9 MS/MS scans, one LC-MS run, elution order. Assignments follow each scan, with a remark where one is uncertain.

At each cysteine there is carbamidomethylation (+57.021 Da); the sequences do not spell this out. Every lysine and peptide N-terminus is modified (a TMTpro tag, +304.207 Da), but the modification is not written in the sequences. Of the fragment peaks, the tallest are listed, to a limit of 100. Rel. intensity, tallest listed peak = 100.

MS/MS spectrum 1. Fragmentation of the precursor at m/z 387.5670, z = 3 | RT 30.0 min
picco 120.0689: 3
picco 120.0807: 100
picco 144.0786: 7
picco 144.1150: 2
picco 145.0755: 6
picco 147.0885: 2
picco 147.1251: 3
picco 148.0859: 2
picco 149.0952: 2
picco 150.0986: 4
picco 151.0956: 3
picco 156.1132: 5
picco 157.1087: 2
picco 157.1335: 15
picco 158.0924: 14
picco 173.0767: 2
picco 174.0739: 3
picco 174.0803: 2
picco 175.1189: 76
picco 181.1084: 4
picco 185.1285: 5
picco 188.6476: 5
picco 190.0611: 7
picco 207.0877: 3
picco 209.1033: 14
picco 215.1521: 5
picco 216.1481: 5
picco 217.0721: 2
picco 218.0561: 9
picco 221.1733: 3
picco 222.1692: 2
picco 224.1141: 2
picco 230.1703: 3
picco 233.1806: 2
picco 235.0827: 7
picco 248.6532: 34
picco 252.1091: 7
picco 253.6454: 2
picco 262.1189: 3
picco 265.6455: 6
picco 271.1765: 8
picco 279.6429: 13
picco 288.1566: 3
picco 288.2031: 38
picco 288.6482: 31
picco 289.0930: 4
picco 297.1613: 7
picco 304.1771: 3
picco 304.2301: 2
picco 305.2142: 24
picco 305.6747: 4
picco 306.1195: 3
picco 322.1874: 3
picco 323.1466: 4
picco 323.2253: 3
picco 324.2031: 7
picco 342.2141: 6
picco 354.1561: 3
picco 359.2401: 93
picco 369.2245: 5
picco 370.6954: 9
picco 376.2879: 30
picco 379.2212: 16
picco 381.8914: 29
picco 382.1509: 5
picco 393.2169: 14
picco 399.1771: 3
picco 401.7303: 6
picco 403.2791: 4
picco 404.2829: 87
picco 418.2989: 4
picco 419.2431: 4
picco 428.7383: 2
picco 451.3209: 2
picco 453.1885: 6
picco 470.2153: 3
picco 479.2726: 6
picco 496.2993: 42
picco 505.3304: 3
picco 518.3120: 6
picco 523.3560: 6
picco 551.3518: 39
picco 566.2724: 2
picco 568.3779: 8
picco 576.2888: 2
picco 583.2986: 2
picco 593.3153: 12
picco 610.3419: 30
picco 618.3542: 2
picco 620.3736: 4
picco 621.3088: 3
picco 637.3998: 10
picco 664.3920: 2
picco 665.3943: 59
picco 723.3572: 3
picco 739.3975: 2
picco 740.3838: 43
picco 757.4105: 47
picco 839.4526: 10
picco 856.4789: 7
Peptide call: VFNHAIR, probability 99%
Protein: Cytoplasmic FMR1-interacting protein 1 (Cyfip1, Q7TMB8)
Protein positions: 471-477
Species: Mus musculus
Residues the ladder does not order: none
Labelled peaks:
120.0807	imm(F)
157.1087	y1-H2O
157.1335	internal-AI-CO
158.0924	y1-NH3
175.1189	y1
181.1084	internal-HA-CO
185.1285	internal-AI
209.1033	internal-HA
224.1141	internal-NH-CO
248.6532	y4^2
252.1091	internal-NH
262.1189	internal-FN
271.1765	y2-NH3
288.2031	y2
297.1613	y5-NH3^2
305.2142	intact tag
305.6747	y5^2
322.1874	internal-HAI
323.1466	internal-NHA
342.2141	y3-NH3
359.2401	y3
370.6954	y6-NH3^2
376.2879	a1
381.8914	p-NH3^3
393.2169	b4-NH3^2
399.1771	internal-FNH
401.7303	b4^2
404.2829	b1
428.7383	b5-NH3^2
470.2153	internal-FNHA
479.2726	y4-NH3
496.2993	y4
523.3560	a2
551.3518	b2
593.3153	y5-NH3
610.3419	y5
637.3998	a3
665.3943	b3
740.3838	y6-NH3
757.4105	y6

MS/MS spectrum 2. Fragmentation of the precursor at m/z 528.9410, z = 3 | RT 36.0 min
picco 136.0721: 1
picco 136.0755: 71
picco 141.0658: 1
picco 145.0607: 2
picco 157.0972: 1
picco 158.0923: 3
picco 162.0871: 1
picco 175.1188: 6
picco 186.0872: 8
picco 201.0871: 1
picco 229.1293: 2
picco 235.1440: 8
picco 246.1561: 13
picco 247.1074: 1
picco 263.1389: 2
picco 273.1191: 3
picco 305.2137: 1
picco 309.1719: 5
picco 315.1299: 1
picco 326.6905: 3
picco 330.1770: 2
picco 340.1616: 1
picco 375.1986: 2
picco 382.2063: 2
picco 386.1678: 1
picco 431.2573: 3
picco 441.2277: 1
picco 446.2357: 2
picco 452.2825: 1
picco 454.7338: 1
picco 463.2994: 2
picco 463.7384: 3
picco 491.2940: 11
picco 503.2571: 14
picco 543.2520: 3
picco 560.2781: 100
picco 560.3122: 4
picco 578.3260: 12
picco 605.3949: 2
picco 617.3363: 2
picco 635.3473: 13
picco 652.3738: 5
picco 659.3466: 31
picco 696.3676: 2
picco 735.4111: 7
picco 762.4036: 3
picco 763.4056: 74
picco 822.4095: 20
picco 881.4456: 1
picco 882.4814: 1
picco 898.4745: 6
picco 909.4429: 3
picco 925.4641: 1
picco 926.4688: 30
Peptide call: WSGQYVGGAEAR, probability 99%
Protein: Streptavidin (P22629)
Protein positions: 116-127
Species: Streptomyces avidinii
Residues the ladder does not order: none
Labelled peaks:
136.0755	imm(Y)
145.0607	internal-SG
157.0972	internal-VG
158.0923	y1-NH3
175.1188	y1
186.0872	internal-GQ
201.0871	internal-AE
229.1293	y2-NH3
235.1440	internal-YV-CO
246.1561	y2
263.1389	internal-YV
273.1191	internal-SGQ
305.2137	intact tag
315.1299	internal-GGAE
330.1770	y7^2
375.1986	y3
446.2357	y4
463.2994	a1
491.2940	b1
503.2571	y5
543.2520	y6-NH3
560.2781	y6
560.3122	b2-H2O
578.3260	b2
617.3363	b3-H2O
635.3473	b3
659.3466	y7
735.4111	a4
763.4056	b4
822.4095	y8
898.4745	a5
909.4429	b5-NH3
926.4688	b5

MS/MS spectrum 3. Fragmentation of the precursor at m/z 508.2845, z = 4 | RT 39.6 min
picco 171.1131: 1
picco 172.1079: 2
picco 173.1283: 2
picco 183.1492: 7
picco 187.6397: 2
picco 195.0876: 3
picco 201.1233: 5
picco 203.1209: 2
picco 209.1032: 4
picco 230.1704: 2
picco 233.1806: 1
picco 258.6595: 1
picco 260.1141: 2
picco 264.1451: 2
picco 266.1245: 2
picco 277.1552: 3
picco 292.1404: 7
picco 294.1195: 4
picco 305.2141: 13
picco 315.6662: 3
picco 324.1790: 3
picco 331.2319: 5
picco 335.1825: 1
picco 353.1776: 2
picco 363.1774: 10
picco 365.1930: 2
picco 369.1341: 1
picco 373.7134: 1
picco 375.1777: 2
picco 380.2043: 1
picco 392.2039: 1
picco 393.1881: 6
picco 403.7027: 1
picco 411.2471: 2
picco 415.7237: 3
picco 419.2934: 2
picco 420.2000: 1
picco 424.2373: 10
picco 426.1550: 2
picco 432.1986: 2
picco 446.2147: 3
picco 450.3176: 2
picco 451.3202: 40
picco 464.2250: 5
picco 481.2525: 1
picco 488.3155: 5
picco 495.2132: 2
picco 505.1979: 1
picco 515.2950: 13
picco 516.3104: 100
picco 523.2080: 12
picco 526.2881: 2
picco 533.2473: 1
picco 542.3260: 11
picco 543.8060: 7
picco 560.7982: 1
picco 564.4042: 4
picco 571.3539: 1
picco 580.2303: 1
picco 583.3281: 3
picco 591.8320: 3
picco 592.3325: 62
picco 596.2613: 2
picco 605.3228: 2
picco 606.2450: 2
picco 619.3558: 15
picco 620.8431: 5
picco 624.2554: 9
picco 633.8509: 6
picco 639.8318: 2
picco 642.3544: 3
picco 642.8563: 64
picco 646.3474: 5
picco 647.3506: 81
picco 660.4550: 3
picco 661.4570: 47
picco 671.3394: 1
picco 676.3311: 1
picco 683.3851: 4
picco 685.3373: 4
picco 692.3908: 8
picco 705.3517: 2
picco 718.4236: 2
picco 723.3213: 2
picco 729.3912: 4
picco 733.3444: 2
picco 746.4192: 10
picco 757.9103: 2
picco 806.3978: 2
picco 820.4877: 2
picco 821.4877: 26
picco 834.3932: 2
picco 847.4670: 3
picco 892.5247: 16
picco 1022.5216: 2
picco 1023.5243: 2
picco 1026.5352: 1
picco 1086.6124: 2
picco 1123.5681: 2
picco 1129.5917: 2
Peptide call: PNMVTPGHACPIK, probability 99%
Protein: Fructose-bisphosphate aldolase C (Aldoc, P05063)
Protein positions: 231-243
Species: Mus musculus
Residues the ladder does not order: P1-N2
Labelled peaks:
173.1283	internal-VT-CO
195.0876	internal-GH
201.1233	internal-VT
209.1032	internal-HA
266.1245	internal-GHA
292.1404	internal-PGH
305.2141	intact tag
331.2319	y3^2
363.1774	internal-PGHA
369.1341	internal-HAC
393.1881	internal-TPGH
411.2471	y4^2
426.1550	internal-GHAC
451.3202	y1
488.3155	a2
515.2950	y6^2
516.3104	b2
523.2080	internal-PGHAC
543.8060	y7^2
560.7982	b8-H2O^2
564.4042	y2
592.3325	y8^2
605.3228	b9^2
619.3558	a3
633.8509	y9-H2O^2
642.8563	y9^2
647.3506	b3
661.4570	y3
676.3311	b10-H2O^2
683.3851	y10-H2O^2
685.3373	b10^2
692.3908	y10^2
718.4236	a4
729.3912	b4-NH3
746.4192	b4
757.9103	y11^2
821.4877	y4
847.4670	b5
892.5247	y5
1086.6124	y7

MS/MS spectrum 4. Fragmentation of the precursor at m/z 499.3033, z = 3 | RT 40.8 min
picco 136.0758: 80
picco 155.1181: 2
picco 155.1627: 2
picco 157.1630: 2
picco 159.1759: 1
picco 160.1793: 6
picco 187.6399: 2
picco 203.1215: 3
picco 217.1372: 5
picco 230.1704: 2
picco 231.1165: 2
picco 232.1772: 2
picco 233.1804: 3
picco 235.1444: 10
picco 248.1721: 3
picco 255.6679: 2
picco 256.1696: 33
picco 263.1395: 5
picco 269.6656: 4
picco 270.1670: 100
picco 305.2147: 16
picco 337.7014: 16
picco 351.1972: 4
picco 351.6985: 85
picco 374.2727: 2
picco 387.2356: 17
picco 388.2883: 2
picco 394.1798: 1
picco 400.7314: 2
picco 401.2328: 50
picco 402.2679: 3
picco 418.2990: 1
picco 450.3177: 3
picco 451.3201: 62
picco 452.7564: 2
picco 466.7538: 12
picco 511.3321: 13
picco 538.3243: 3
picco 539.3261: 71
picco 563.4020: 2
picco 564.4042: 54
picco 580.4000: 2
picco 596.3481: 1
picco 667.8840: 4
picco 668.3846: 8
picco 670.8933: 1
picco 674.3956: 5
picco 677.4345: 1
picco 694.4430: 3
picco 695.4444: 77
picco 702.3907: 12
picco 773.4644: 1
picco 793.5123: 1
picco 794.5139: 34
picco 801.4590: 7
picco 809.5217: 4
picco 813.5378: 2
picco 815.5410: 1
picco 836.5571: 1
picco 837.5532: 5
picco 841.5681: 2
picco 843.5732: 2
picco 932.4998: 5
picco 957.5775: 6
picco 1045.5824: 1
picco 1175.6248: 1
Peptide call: PHYVMIK, probability 99%
Protein: Ral GTPase-activating protein subunit alpha-1 (Ralgapa1, Q6GYP7)
Protein positions: 276-282
Species: Mus musculus
Residues the ladder does not order: none
Labelled peaks:
136.0758	imm(Y)
203.1215	internal-VM-CO
231.1165	internal-VM
235.1444	internal-YV-CO
263.1395	internal-YV
270.1670	b2^2
305.2147	intact tag
351.6985	b3^2
374.2727	a1
394.1798	internal-YVM
401.2328	b4^2
402.2679	b1
451.3201	y1
466.7538	b5^2
511.3321	a2
539.3261	b2
564.4042	y2
674.3956	a3
677.4345	y3-H2O
695.4444	y3
702.3907	b3
773.4644	a4
794.5139	y4
801.4590	b4
932.4998	b5
957.5775	y5
1045.5824	b6

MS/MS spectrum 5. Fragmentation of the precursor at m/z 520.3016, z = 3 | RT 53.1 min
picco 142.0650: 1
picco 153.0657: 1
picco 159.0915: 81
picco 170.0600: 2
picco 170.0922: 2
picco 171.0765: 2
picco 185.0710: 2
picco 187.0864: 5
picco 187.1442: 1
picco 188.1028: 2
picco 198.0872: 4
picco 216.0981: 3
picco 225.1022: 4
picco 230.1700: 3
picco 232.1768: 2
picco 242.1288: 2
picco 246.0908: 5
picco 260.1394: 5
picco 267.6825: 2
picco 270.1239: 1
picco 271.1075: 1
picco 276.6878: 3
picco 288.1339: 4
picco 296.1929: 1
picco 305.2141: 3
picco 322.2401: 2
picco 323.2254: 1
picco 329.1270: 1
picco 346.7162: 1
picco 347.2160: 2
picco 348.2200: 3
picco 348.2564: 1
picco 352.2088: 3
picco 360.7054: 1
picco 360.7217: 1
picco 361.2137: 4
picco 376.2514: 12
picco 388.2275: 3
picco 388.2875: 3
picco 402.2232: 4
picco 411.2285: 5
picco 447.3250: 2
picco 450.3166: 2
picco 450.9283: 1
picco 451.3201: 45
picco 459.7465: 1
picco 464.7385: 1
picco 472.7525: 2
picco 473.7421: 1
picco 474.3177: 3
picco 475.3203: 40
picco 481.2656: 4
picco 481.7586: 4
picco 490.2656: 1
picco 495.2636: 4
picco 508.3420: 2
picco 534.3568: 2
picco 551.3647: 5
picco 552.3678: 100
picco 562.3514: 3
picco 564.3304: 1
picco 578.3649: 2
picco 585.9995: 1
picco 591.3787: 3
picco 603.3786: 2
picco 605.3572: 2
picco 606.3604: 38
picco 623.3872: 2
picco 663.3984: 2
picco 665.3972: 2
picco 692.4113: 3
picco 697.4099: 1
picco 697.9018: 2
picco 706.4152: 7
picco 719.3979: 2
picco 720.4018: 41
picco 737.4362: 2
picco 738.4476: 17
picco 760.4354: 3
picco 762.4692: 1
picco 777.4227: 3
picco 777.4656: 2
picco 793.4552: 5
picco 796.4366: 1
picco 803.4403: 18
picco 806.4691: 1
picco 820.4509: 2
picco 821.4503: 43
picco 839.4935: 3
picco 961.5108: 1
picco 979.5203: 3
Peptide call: AVMNTWTK, probability 99%
Protein: Puromycin-sensitive aminopeptidase (Npepps, Q11011)
Protein positions: 493-500
Species: Mus musculus
Residues the ladder does not order: none
Labelled peaks:
159.0915	imm(W)
188.1028	internal-NT-CO
198.0872	internal-NT-H2O
216.0981	internal-NT
246.0908	internal-MN
260.1394	internal-TW-CO
267.6825	y2-H2O^2
270.1239	internal-TW-H2O
276.6878	y2^2
288.1339	internal-TW
305.2141	intact tag
348.2564	a1
360.7217	y3-H2O^2
361.2137	y3-NH3^2
376.2514	b1
447.3250	a2
451.3201	y1
475.3203	b2
534.3568	y2-H2O
552.3678	y2
578.3649	a3
606.3604	b3
692.4113	a4
720.4018	b4
738.4476	y3
793.4552	a5
803.4403	b5-H2O
821.4503	b5
839.4935	y4

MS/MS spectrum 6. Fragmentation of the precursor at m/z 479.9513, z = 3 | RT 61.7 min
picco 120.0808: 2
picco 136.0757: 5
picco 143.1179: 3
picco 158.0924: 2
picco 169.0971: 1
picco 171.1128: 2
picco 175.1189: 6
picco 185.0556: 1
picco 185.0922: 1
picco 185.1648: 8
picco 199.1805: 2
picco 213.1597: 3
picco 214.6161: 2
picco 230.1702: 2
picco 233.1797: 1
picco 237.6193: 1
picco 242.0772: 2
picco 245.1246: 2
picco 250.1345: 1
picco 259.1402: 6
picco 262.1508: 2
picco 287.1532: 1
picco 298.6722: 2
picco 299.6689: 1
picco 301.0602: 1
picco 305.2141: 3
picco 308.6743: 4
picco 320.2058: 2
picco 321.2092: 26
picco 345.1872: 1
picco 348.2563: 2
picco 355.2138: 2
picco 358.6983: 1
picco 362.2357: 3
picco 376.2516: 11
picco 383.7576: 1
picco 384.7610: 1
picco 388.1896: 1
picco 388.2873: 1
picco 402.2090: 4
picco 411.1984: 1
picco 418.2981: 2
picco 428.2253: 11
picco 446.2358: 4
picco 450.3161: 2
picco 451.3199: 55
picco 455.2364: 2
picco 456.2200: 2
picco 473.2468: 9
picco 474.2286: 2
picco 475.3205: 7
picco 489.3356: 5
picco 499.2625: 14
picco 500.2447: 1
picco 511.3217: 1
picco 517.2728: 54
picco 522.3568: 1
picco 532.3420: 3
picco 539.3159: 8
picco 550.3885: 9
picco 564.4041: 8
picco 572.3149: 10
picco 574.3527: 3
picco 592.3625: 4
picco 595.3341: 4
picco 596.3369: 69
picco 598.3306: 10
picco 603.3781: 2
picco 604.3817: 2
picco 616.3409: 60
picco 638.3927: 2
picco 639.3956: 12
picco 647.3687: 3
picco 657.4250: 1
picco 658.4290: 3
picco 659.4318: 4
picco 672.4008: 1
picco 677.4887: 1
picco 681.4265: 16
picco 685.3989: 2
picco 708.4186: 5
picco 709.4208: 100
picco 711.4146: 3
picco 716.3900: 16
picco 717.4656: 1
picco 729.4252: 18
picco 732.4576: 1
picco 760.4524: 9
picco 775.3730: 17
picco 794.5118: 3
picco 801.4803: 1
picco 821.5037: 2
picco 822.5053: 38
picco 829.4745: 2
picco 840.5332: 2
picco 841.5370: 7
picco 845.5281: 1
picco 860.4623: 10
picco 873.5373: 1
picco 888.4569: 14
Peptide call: AYGLLVATT(-18.01)SR, probability 65%; alternatively AYGLLVAT(-18.01)TSR, probability 20%
The peaks do not settle the modification site.
Labelled peaks, taking the likeliest candidate:
136.0757	imm(Y)
143.1179	internal-GL-CO
158.0924	y1-NH3
171.1128	internal-GL
175.1189	y1
185.0922	internal-TT(-18.01)
185.1648	internal-LV-CO
213.1597	internal-LV
214.6161	y4-H2O^2
245.1246	y2-NH3
250.1345	y5-H2O^2
259.1402	y5^2
262.1508	y2
299.6689	y6-H2O^2
305.2141	intact tag
308.6743	y6^2
345.1872	y3
348.2563	a1
376.2516	b1
428.2253	y4-H2O
446.2358	y4
499.2625	y5-H2O
500.2447	y5-NH3
511.3217	a2
517.2728	y5
539.3159	b2
596.3369	b3
598.3306	y6-H2O
616.3409	y6
681.4265	a4
709.4208	b4
711.4146	y7-H2O
729.4252	y7
794.5118	a5
822.5053	b5

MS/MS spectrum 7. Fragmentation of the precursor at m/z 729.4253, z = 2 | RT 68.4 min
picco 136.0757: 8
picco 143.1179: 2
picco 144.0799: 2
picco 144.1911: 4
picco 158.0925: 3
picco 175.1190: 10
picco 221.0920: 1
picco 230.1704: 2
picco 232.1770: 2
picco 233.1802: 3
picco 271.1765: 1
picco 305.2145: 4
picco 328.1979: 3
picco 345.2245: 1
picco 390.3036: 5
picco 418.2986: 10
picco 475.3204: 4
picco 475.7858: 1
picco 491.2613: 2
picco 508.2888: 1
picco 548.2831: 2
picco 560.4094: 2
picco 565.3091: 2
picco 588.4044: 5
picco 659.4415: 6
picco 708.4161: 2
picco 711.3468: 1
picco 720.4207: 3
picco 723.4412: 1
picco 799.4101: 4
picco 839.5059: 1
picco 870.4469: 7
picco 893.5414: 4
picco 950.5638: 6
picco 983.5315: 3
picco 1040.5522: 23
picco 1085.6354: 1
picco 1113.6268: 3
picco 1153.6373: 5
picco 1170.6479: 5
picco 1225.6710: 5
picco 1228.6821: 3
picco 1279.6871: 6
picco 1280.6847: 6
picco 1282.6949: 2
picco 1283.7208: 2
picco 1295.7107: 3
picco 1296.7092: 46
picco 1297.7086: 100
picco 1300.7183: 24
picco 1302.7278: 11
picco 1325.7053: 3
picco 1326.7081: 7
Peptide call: LGLAAYGYGIR, probability 99%
Residues the ladder does not order: A5-Y6
Labelled peaks:
136.0757	imm(Y)
158.0925	y1-NH3
175.1190	y1
271.1765	y2-NH3
305.2145	intact tag
328.1979	y3-NH3
345.2245	y3
390.3036	a1
418.2986	b1
475.3204	b2
491.2613	y4-NH3
508.2888	y4
548.2831	y5-NH3
560.4094	a3
565.3091	y5
588.4044	b3
659.4415	b4
711.3468	y6-NH3
720.4207	p-H2O^2
799.4101	y7
870.4469	y8
893.5414	b6
950.5638	b7
983.5315	y9
1040.5522	y10
1085.6354	a8
1113.6268	b8
1170.6479	b9
1283.7208	b10

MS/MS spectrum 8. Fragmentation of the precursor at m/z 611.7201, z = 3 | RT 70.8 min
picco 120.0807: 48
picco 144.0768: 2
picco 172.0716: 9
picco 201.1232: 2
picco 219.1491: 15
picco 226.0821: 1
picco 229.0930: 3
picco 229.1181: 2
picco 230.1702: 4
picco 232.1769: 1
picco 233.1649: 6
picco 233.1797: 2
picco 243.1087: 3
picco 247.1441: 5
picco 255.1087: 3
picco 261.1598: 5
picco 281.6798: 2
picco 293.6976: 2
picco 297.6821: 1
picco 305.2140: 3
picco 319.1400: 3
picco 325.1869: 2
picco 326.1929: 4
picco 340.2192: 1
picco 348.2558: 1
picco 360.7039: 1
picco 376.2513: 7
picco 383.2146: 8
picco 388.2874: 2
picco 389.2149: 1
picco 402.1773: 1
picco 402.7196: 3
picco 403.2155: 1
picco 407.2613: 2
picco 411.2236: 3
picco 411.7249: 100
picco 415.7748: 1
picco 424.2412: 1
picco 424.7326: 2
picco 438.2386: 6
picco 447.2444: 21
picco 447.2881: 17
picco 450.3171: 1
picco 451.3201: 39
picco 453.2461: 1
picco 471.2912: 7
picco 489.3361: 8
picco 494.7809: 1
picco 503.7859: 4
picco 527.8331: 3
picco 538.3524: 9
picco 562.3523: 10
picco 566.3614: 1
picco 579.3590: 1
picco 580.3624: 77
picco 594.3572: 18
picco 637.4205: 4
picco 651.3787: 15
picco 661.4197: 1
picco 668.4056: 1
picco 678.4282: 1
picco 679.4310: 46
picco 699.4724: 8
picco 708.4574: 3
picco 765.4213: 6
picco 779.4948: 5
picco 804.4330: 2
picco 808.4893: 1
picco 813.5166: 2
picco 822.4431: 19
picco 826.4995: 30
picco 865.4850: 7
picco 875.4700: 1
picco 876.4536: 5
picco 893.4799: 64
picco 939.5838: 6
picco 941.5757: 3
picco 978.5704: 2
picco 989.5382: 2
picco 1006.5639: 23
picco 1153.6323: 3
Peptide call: ALPINQIAAVSK, probability 90%
Protein: Trifunctional enzyme subunit alpha, mitochondrial (Hadha, Q8BMS1)
Protein positions: 478-489
Species: Mus musculus
Residues the ladder does not order: P3-I4
Labelled peaks:
305.2140	intact tag
348.2558	a1
376.2513	b1
451.3201	y1
489.3361	b2
538.3524	y2
637.4205	y3
699.4724	b4
708.4574	y4
779.4948	y5
813.5166	b5
941.5757	b6

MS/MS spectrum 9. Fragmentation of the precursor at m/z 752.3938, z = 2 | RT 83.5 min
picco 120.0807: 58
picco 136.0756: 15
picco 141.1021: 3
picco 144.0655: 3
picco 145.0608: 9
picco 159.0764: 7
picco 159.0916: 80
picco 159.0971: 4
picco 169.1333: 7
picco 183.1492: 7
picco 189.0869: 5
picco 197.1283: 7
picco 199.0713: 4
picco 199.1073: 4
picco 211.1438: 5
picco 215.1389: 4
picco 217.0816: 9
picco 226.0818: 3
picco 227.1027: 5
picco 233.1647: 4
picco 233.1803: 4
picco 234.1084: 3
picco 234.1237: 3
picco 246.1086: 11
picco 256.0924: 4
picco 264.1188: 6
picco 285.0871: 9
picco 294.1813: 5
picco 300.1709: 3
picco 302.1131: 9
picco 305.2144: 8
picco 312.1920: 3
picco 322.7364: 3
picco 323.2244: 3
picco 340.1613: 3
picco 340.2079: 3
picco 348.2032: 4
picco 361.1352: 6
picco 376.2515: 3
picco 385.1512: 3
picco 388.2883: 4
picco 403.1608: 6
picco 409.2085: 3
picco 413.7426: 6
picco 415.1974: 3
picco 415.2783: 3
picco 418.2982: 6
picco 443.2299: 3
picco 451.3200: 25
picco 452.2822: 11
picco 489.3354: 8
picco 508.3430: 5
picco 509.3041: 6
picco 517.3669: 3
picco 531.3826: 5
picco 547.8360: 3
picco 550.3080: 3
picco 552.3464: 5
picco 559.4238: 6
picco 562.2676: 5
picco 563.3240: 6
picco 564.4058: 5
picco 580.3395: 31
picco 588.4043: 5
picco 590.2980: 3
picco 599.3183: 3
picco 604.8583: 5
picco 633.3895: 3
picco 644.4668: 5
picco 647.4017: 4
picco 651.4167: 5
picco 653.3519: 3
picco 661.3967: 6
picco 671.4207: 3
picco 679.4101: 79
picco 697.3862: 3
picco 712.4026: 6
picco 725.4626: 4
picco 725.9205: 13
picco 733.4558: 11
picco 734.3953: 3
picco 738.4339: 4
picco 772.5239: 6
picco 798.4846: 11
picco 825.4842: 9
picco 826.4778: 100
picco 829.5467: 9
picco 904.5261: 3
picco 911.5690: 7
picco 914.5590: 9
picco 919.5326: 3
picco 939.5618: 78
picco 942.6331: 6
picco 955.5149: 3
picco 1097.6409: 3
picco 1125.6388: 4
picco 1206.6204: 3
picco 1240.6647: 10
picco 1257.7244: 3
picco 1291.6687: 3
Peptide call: FGAVFLWDTGS, probability 99%
Protein: WD repeat-containing protein 1 (Wdr1, O88342)
Protein positions: 127-137
Species: Mus musculus
Residues the ladder does not order: T9-S11
Labelled peaks:
120.0807	imm(F)
145.0608	y2-H2O
159.0764	internal-TG
159.0916	imm(W)
189.0869	internal-DT-CO
199.0713	internal-DT-H2O
217.0816	internal-DT
246.1086	y3-H2O
264.1188	y3
300.1709	internal-LW
302.1131	internal-WD
305.2144	intact tag
361.1352	y4-H2O
385.1512	internal-WDT-H2O
403.1608	internal-WDT
415.1974	internal-LWD
452.2822	b1
509.3041	b2
552.3464	a3
562.2676	internal-FLWD
580.3395	b3
651.4167	a4
661.3967	b4-H2O
679.4101	b4
798.4846	a5
826.4778	b5
911.5690	a6
939.5618	b6
1097.6409	a7
1125.6388	b7
1240.6647	b8

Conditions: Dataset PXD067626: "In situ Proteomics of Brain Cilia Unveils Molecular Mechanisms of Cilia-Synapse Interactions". The sample comes from Mus musculus. Sample details: extract: streptavidin-enriched biotinylated proteins; fraction: fraction 10. Proteins were subjected to digestion with trypsin. Method used for fragmentation: HCD.